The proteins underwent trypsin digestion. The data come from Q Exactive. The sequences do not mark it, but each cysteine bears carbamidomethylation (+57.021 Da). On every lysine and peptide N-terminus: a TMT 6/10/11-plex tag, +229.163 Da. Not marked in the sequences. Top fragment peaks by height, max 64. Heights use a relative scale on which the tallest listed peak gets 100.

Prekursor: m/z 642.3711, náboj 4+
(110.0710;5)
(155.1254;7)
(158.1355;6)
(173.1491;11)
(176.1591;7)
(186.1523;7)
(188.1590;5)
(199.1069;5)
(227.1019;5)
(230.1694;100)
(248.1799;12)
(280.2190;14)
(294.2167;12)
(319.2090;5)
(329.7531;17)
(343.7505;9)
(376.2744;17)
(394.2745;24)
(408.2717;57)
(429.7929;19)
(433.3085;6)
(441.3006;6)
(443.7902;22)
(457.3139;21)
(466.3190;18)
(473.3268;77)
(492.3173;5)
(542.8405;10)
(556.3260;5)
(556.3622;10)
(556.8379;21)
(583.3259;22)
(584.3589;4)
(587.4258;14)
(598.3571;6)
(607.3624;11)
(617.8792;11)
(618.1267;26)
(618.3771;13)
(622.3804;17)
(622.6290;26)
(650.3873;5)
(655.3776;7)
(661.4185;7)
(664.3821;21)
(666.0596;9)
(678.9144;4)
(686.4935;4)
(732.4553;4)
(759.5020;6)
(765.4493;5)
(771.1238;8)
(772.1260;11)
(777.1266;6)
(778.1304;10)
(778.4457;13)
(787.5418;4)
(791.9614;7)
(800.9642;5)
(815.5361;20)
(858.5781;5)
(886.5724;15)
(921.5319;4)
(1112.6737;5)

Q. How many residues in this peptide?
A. Residues: 14.

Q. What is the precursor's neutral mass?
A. Multiplying (m/z − 1.00728) by 4 gives a neutral mass of 2565.455 Da.

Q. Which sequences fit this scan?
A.
1. KVEAPETNIDKT[+79.9663]PK 98%

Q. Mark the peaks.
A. {"y1": 376.2744, "y2": 473.3268, "b1": 587.4258, "b1(2+)": 294.2167, "b2": 686.4935, "b2(2+)": 343.7505, "b3": 815.5361, "b3(2+)": 408.2717, "b4": 886.5724, "b4(2+)": 443.7902, "b5(2+)": 492.3173, "b6": 1112.6737, "b6(2+)": 556.8379, "b7(2+)": 607.3624, "b8(2+)": 664.3821, "y3-98": 556.3622, "y4-98(2+)": 457.3139, "y8-98(2+)": 678.9144, "y10-98(2+)": 791.9614, "b7-18(2+)": 598.3571, "b8-18(2+)": 655.3776, "a3": 787.5418, "a4": 858.5781, "precursor-98(4+)": 617.8792, "internal PE-28": 199.1069, "internal PE": 227.1019, "intact tag": 230.1694, "precursor-98(4+) 13C": 618.1267, "precursor-98(4+) 13C2": 618.3771}

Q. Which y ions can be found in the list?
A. y1 and y2.

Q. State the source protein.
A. Zinc finger CCCH domain-containing protein 11A (ZC3H11A, O75152), residues 310 to 323.

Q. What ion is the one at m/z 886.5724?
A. Ion: b4. m/z: 886.5724. Corresponds to the first 4 residues (KVEA), charge 1+.